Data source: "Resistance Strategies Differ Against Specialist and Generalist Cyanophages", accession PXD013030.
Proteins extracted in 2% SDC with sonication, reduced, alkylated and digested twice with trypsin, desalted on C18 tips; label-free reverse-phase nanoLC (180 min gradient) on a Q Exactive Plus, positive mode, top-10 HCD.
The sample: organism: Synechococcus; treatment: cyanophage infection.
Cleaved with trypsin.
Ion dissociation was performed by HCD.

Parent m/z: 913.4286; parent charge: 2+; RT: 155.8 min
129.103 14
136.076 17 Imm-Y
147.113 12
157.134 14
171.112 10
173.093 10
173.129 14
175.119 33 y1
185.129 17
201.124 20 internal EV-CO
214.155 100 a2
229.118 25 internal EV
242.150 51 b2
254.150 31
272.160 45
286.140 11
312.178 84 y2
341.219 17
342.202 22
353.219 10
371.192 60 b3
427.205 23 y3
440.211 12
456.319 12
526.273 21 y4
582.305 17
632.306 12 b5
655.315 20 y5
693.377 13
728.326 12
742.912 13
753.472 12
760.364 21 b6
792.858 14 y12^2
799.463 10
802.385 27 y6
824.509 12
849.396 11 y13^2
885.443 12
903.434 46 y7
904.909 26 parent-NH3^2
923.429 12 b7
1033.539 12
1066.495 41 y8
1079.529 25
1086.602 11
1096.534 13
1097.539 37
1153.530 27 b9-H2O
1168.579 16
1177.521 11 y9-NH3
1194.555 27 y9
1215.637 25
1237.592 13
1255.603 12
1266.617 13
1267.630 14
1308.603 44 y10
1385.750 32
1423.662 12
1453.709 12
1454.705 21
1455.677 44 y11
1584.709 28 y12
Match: (+57.02)-ALEFNQYTFEVDHR
Confidence: 85%
Other candidates: nothing close
Modifications: carbamidomethylation on the N-terminus
Formula: C82H116N22O26
Monoisotopic mass: 1824.8431 Da
Share of listed intensity explained: 58%
Bond coverage: 13 of 13
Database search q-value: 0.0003
Neutral mass: 1824.843 Da